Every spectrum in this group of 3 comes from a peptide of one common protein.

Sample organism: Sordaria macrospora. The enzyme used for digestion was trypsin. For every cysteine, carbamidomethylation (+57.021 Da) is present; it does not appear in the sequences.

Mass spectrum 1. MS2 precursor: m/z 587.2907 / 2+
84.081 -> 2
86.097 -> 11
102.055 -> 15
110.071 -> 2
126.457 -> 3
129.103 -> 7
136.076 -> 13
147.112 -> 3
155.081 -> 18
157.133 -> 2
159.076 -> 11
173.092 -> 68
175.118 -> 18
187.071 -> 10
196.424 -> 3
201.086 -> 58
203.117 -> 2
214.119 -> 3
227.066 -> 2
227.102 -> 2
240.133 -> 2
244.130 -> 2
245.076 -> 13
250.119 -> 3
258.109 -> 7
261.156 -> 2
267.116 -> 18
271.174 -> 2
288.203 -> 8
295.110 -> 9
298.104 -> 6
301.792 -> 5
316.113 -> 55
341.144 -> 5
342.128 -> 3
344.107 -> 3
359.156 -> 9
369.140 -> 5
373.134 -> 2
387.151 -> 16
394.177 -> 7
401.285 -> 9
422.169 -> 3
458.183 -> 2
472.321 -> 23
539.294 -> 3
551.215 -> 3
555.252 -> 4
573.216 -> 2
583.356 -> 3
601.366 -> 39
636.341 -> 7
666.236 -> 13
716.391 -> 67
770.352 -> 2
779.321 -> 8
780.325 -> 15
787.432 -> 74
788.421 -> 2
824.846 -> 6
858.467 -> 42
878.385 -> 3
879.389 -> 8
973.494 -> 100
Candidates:
#1 AEDAADEALLR (almost certain)
Peak annotations:
84.081 -> 2 ?
86.097 -> 11 L/I immonium
102.055 -> 15 E immonium
110.071 -> 2 ?
126.457 -> 3 ?
129.103 -> 7 ?
136.076 -> 13 ?
147.112 -> 3 ?
155.081 -> 18 ?
157.133 -> 2 ?
159.076 -> 11 int. DA-CO
173.092 -> 68 a2
175.118 -> 18 y1
187.071 -> 10 int. DA
196.424 -> 3 ?
201.086 -> 58 b2
203.117 -> 2 ?
214.119 -> 3 ?
227.066 -> 2 int. ED-H2O
227.102 -> 2 ?
240.133 -> 2 ?
244.130 -> 2 ?
245.076 -> 13 int. ED
250.119 -> 3 ?
258.109 -> 7 int. DAA
261.156 -> 2 ?
267.116 -> 18 ?
271.174 -> 2 y2-NH3
288.203 -> 8 y2
295.110 -> 9 ?
298.104 -> 6 b3-H2O
301.792 -> 5 ?
316.113 -> 55 b3
341.144 -> 5 ?
342.128 -> 3 ?
344.107 -> 3 ?
359.156 -> 9 a4
369.140 -> 5 b4-H2O
373.134 -> 2 int. DAAD
387.151 -> 16 b4
394.177 -> 7 ?
401.285 -> 9 y3
422.169 -> 3 ?
458.183 -> 2 b5
472.321 -> 23 y4
539.294 -> 3 ?
551.215 -> 3 ?
555.252 -> 4 ?
573.216 -> 2 b6
583.356 -> 3 y5-H2O
601.366 -> 39 y5
636.341 -> 7 ?
666.236 -> 13 ?
716.391 -> 67 y6
770.352 -> 2 ?
779.321 -> 8 ?
780.325 -> 15 ?
787.432 -> 74 y7
788.421 -> 2 ?
824.846 -> 6 ?
858.467 -> 42 y8
878.385 -> 3 ?
879.389 -> 8 ?
973.494 -> 100 y9
Another precursor seems to contribute: M[Oxidation]FVLDECDK (2+, m/z 586.75): 147.112 (y1); 295.110 (b2); 394.177 (b3); 422.169 (y3); 551.215 (y4); 666.236 (y5); 779.321 (y6); 878.385 (y7)

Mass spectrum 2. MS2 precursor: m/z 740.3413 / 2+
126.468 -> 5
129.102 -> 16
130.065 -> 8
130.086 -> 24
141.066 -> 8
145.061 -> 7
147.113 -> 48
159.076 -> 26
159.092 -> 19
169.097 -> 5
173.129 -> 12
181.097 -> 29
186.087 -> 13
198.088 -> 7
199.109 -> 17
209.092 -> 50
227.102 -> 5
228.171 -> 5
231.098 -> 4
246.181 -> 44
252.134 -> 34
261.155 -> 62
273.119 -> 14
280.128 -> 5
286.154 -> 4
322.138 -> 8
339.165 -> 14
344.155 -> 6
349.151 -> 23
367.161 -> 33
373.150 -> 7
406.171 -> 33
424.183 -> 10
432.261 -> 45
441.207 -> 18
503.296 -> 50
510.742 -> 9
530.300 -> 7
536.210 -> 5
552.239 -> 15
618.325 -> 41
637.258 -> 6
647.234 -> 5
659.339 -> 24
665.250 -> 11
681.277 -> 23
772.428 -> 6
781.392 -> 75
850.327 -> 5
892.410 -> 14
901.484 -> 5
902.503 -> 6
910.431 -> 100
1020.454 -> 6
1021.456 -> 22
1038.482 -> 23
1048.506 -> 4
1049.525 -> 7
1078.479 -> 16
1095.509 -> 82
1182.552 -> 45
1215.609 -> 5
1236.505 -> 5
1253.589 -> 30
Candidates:
#1 EPASGQEYDAWVK (almost certain)
Peak annotations:
126.468 -> 5 ?
129.102 -> 16 y1-H2O
130.065 -> 8 ?
130.086 -> 24 y1-NH3
141.066 -> 8 int. AS-H2O
145.061 -> 7 int. SG
147.113 -> 48 y1
159.076 -> 26 int. AS
159.092 -> 19 W immonium
169.097 -> 5 int. PA
173.129 -> 12 ?
181.097 -> 29 ?
186.087 -> 13 int. GQ
198.088 -> 7 ?
199.109 -> 17 a2
209.092 -> 50 b2-H2O
227.102 -> 5 b2
228.171 -> 5 y2-H2O
231.098 -> 4 ?
246.181 -> 44 y2
252.134 -> 34 ?
261.155 -> 62 ?
273.119 -> 14 int. SGQ
280.128 -> 5 b3-H2O
286.154 -> 4 int. WV
322.138 -> 8 ?
339.165 -> 14 ?
344.155 -> 6 int. ASGQ
349.151 -> 23 ?
367.161 -> 33 b4-H2O
373.150 -> 7 int. DAW
406.171 -> 33 ?
424.183 -> 10 b5-H2O
432.261 -> 45 y3
441.207 -> 18 int. PASGQ
503.296 -> 50 y4
510.742 -> 9 y8-H2O 2+
530.300 -> 7 ?
536.210 -> 5 int. YDAW
552.239 -> 15 b6-H2O
618.325 -> 41 y5
637.258 -> 6 ?
647.234 -> 5 ?
659.339 -> 24 ?
665.250 -> 11 ?
681.277 -> 23 b7-H2O
772.428 -> 6 ?
781.392 -> 75 y6
850.327 -> 5 ?
892.410 -> 14 y7-H2O
901.484 -> 5 ?
902.503 -> 6 ?
910.431 -> 100 y7
1020.454 -> 6 ?
1021.456 -> 22 y8-NH3
1038.482 -> 23 y8
1048.506 -> 4 ?
1049.525 -> 7 ?
1078.479 -> 16 y9-NH3
1095.509 -> 82 y9
1182.552 -> 45 y10
1215.609 -> 5 ?
1236.505 -> 5 ?
1253.589 -> 30 y11

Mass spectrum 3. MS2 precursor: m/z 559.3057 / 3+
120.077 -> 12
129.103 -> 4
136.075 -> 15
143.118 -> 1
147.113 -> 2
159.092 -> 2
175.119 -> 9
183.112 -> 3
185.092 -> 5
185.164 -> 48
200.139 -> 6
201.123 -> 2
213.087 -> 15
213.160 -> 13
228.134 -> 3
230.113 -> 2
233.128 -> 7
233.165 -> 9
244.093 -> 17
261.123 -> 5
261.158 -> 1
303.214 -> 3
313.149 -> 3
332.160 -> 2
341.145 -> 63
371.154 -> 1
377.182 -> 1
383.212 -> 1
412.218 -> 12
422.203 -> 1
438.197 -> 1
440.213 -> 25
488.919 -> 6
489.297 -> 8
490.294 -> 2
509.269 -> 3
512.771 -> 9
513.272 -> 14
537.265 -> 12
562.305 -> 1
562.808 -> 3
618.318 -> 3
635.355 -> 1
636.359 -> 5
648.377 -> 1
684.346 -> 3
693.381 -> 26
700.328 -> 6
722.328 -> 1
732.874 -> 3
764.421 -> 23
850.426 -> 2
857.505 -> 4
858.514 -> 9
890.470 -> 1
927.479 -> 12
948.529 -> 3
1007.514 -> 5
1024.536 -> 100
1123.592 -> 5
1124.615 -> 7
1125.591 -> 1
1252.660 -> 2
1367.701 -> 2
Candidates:
#1 LVPDQVPYAGFWKR (almost certain)
Peak annotations:
120.077 -> 12 ?
129.103 -> 4 ?
136.075 -> 15 Y immonium
143.118 -> 1 ?
147.113 -> 2 ?
159.092 -> 2 W immonium
175.119 -> 9 y1
183.112 -> 3 ?
185.092 -> 5 int. PD-CO
185.164 -> 48 a2
200.139 -> 6 int. QV-CO
201.123 -> 2 ?
213.087 -> 15 int. PD
213.160 -> 13 b2
228.134 -> 3 int. QV
230.113 -> 2 ?
233.128 -> 7 int. PY-CO
233.165 -> 9 ?
244.093 -> 17 int. DQ
261.123 -> 5 int. PY
261.158 -> 1 ?
303.214 -> 3 y2
313.149 -> 3 ?
332.160 -> 2 int. PYA
341.145 -> 63 int. PDQ
371.154 -> 1 ?
377.182 -> 1 ?
383.212 -> 1 ?
412.218 -> 12 ?
422.203 -> 1 ?
438.197 -> 1 ?
440.213 -> 25 int. VPDQ
488.919 -> 6 ?
489.297 -> 8 y3
490.294 -> 2 ?
509.269 -> 3 ?
512.771 -> 9 y8 2+
513.272 -> 14 ?
537.265 -> 12 int. PDQVP
562.305 -> 1 y9 2+
562.808 -> 3 ?
618.318 -> 3 ?
635.355 -> 1 ?
636.359 -> 5 y4
648.377 -> 1 ?
684.346 -> 3 ?
693.381 -> 26 y5
700.328 -> 6 int. PDQVPY
722.328 -> 1 int. PYAGFW
732.874 -> 3 ?
764.421 -> 23 y6
850.426 -> 2 ?
857.505 -> 4 ?
858.514 -> 9 ?
890.470 -> 1 ?
927.479 -> 12 y7
948.529 -> 3 ?
1007.514 -> 5 y8-NH3
1024.536 -> 100 y8
1123.592 -> 5 y9
1124.615 -> 7 ?
1125.591 -> 1 ?
1252.660 -> 2 ?
1367.701 -> 2 ?

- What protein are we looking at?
  BSD domain-containing protein (SMACR_06329, A0A8S8ZWI4).

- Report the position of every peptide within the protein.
  AEDAADEALLR (176-186), EPASGQEYDAWVK (257-269), LVPDQVPYAGFWKR (297-310).

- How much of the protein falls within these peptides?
  Of the 449 residues in the protein, the peptides cover 38, or 8%.